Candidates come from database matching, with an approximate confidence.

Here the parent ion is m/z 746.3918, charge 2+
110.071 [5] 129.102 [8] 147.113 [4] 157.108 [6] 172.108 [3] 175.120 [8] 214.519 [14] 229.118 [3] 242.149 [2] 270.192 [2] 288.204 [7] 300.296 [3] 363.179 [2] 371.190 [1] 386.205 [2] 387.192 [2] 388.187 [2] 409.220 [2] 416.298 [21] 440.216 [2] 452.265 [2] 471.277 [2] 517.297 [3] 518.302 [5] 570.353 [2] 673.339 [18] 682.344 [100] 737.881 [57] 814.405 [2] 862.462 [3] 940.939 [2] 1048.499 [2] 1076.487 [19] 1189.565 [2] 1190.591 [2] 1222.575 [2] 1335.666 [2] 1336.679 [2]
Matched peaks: y1+ +K 147.113, y3+ +LR 416.298, y7+ 862.462, y11+ 1222.575, y12+ +L 1335.666, b2+ +RL 270.192, b10+ 1076.487, b11+ +L 1189.565, b12++ +R 673.339, y1-H2O+ 129.102, p-NH3++ 737.881, y12+ iso1 1336.679
Sequence: RLSSGEDTTELRK
Estimated probability: 0.99
Modifications: none
Chemical formula: C60H106N20O24
Precursor error: +0.1 ppm
Bonds covered: 6 of 12
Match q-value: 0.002
Protein match: RNA-binding protein 27 (Rbm27, Q5SFM8)
Position in protein: 913-925
Organism: Mus musculus
Neutral mass: 1490.769 Da

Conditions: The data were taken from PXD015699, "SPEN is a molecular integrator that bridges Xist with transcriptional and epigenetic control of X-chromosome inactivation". Taxonomy: Mus musculus. Proteolysis: trypsin. Acquisition: HCD on Q Exactive HF-X.